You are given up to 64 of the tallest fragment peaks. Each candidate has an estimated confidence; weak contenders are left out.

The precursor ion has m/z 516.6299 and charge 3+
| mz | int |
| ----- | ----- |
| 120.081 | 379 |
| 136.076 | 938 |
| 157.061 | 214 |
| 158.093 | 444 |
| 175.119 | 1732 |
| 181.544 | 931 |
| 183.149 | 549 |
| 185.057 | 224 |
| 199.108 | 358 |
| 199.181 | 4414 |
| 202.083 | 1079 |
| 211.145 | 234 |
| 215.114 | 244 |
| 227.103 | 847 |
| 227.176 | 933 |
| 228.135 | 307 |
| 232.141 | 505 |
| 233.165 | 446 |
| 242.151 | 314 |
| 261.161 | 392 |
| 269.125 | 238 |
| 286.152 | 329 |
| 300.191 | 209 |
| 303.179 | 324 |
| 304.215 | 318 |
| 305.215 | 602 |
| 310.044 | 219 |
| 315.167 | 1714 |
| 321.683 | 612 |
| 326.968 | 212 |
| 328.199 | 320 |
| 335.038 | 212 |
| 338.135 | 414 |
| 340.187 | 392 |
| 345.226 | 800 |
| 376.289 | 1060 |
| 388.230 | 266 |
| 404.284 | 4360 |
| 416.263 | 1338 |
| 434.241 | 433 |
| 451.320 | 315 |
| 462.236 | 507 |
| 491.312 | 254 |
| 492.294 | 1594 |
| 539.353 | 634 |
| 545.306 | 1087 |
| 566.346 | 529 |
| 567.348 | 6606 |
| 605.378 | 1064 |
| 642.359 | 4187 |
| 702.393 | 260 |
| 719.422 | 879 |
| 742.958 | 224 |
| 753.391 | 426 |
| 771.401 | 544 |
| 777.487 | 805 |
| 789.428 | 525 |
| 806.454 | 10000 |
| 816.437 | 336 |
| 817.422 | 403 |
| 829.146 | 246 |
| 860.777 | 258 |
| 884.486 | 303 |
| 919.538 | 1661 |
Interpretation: (tmtpro)-VYPLEPELQR
Confidence: 99%
Not ruled out: nothing close
Molecular formula: C65[13C]7H115N15[15N]2O20; Theoretical neutral mass: 1546.8680 Da; Share of listed intensity explained: 46%; Bond coverage: 9 of 9; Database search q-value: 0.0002; Order taken from the database: none
Explained peaks: 175.119 y1; 303.179 y2; 416.263 y3; 545.306 y4; 642.359 y5; 321.683 y5++; 771.401 y6; 884.486 y7; 404.284 b1; 567.348 b2; 777.487 b4; 158.093 y1-NH3; 286.152 y2-NH3; 753.391 y6-H2O; 376.289 a1; 539.353 a2; 183.149 PL-CO internal; 199.108 EP-CO internal; 211.145 PL internal; 227.103 EP internal; 242.151 LQ internal; 340.187 PLE internal; 136.076 Imm-Y; 305.215 intact tag

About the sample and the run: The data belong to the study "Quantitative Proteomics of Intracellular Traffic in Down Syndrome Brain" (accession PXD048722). Sample from Mus musculus. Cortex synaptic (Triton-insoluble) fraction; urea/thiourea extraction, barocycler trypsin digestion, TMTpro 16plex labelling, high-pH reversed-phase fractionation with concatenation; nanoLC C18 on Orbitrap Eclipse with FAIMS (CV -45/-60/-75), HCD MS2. Sample details: strain: Ts65Dn x B6C3F1 offspring; material: cerebral cortex synaptic fraction; extract: Triton-insoluble synaptic fraction. Cleaved with trypsin.